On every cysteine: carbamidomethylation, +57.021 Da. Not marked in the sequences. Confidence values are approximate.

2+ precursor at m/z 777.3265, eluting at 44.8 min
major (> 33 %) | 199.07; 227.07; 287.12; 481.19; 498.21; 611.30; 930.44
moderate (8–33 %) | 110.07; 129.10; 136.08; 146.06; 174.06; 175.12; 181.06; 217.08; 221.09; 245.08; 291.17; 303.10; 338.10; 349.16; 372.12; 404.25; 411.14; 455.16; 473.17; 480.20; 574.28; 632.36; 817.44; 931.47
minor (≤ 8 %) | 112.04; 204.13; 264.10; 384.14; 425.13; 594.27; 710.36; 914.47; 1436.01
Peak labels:
287.12,y2
498.21,y4
611.30,y5
710.36,y6
930.44,y8
245.08,b2
480.20,y4-H2O
481.19,y4-NH3
594.27,y5-NH3
227.07,b2-H2O
217.08,a2
221.09,int(YG)
349.16,int(PNH)
110.07,immonium H
136.08,immonium Y
Suggested sequence: EDESYGYVLPNHM
How sure: 0.90
Share of listed intensity explained: 56%; Bonds covered: 6 of 12; Protein: Exosome complex component 10 (EXOSC10, Q01780); Organism: Homo sapiens; Stretches of unproven order: E1-D2, E3-Y5, G6-Y7, P10-N11, H12-M13

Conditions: The sample was obtained from Homo sapiens. Spectra were acquired by HCD fragmentation.